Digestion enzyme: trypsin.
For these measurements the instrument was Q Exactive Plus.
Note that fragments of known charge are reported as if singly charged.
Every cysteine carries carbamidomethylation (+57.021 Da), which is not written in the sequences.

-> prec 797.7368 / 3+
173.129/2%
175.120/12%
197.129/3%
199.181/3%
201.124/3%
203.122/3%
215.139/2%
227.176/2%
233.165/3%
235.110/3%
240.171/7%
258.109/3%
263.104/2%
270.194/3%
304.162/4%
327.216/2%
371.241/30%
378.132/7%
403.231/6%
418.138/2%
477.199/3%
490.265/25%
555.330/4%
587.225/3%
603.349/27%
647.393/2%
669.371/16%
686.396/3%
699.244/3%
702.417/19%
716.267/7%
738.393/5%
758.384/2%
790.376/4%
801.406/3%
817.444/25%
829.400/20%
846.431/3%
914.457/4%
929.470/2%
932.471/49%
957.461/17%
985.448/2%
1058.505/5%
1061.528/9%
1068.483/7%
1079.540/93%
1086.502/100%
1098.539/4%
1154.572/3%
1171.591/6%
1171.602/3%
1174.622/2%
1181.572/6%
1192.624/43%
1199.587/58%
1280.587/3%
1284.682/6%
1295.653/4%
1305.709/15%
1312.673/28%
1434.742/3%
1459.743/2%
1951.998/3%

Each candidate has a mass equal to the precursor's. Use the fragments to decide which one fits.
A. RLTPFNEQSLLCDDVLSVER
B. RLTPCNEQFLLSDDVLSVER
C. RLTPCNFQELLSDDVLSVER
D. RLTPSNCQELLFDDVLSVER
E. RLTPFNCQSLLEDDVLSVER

The peptide is RLTPSNCQELLFDDVLSVER (D). The b and y ions that match come to 12 for A, 12 for B, 12 for C, 22 for D and 12 for E.

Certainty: 99%
Fragment assignments:
175.12: y1
304.16: y2
403.23: y3
490.27: y4
603.35: y5
702.42: y6
817.44: y7
932.47: y8
1079.54: y9
1192.62: y10
1305.71: y11
1434.74: y12
270.19: b2
371.24: b3
555.33: b5
669.37: b6
829.40: b7
957.46: b8
1086.50: b9
1199.59: b10
1312.67: b11
1459.74: b12
914.46: y8-H2O
1174.62: y10-H2O
1068.48: b9-H2O
1181.57: b10-H2O
1295.65: b11-NH3
801.41: a7
929.47: a8
1058.51: a9
1171.59: a10
1284.68: a11
173.13: int LS-CO
197.13: int LT-H2O
199.18: int LL-CO
201.12: int LS
215.14: int LT
227.18: int LL
235.11: int FD-CO
258.11: int QE
263.10: int FD
378.13: int FDD
418.14: int CQE
477.20: int FDDV
587.23: int PSNCQ
716.27: int PSNCQE